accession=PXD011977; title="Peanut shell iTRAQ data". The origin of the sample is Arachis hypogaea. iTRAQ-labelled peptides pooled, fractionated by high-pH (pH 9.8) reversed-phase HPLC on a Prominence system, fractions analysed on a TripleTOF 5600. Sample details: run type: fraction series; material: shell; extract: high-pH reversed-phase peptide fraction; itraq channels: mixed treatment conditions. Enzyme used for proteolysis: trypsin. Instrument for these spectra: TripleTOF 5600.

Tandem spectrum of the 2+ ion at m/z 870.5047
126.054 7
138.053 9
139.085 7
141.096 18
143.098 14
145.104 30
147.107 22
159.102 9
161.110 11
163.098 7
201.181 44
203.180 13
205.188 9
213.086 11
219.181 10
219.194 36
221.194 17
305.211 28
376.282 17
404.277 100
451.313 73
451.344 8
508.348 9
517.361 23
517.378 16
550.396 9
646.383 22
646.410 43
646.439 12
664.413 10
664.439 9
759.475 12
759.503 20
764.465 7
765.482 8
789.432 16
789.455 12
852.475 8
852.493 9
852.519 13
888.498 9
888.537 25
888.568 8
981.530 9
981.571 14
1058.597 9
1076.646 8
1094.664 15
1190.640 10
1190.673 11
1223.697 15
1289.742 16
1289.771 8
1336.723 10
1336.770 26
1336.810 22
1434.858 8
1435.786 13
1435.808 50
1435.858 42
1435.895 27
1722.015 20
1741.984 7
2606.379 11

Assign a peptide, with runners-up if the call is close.
(itraq8)-VLELESTNVK(itraq8)
Certainty: almost certain

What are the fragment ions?
451.313 y(1) | 550.396 y(2) | 664.439 y(3) | 765.482 y(4) | 852.519 y(5) | 981.571 y(6) | 1094.664 y(7) | 1223.697 y(8) | 1336.770 y(9) | 404.277 b(1) | 517.361 b(2) | 646.410 b(3) | 759.503 b(4) | 888.537 b(5) | 1190.673 b(8) | 1289.742 b(9) | 1076.646 y(7)-H2O | 1058.597 b(7)-H2O | 376.282 a(1)

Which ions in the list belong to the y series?
y1, y2, y3, y4, y5, y6, y7, y8 and y9.

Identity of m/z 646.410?
Identity of m/z 646.410: b(3) - the first 3 residues (VLE), charge 1+.

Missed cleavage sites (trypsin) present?
Missed sites: 0.